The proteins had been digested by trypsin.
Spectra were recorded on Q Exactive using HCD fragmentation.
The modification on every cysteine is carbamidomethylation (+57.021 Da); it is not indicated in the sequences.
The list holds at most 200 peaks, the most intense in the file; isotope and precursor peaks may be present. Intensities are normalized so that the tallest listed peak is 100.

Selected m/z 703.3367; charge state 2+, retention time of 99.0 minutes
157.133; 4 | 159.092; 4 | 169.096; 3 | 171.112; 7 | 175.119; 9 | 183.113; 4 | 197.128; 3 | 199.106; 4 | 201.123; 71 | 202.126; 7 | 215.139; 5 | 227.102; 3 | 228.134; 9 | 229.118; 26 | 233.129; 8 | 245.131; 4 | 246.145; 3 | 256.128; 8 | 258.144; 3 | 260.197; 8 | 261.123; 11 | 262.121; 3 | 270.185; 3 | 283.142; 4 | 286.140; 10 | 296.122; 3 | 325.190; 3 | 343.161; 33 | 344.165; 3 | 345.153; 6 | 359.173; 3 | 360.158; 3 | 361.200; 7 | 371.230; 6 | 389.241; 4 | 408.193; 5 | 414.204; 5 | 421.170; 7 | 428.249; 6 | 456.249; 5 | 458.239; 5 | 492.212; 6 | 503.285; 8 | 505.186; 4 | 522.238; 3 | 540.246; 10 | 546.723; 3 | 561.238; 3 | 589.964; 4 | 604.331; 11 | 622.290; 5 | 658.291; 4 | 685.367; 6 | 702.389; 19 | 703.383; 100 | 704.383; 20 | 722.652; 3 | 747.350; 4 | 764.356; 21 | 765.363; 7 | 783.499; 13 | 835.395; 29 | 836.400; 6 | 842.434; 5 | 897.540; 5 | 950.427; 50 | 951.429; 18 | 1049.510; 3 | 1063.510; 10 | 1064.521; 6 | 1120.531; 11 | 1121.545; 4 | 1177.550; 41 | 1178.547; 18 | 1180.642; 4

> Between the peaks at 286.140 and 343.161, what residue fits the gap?
For a gap of 57.021, the match is glycine (G), with residue mass 57.021.

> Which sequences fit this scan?
DLGGLDACTNELK [firm]

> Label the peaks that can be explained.
int. LG = 171.112, a2+ = 201.123, a2+ isotope = 202.126, int. LGG = 228.134, b2+ = 229.118, a3+ = 258.144, y2+ = 260.197, b3+ = 286.140, b4+ = 343.161, b4+ isotope = 344.165, y3-H2O+ = 371.230, y3+ = 389.241, a5+ = 428.249, b5+ = 456.249, y4+ = 503.285, y5+ = 604.331, y6+ = 764.356, y6+ isotope = 765.363, y7+ = 835.395, y7+ isotope = 836.400, y8+ = 950.427, y8+ isotope = 951.429, y9+ = 1063.510, y9+ isotope = 1064.521, y10+ = 1120.531, y11+ = 1177.550, y11+ isotope = 1178.547

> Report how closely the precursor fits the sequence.
Error in ppm: +2.4 (calculated m/z 703.3350).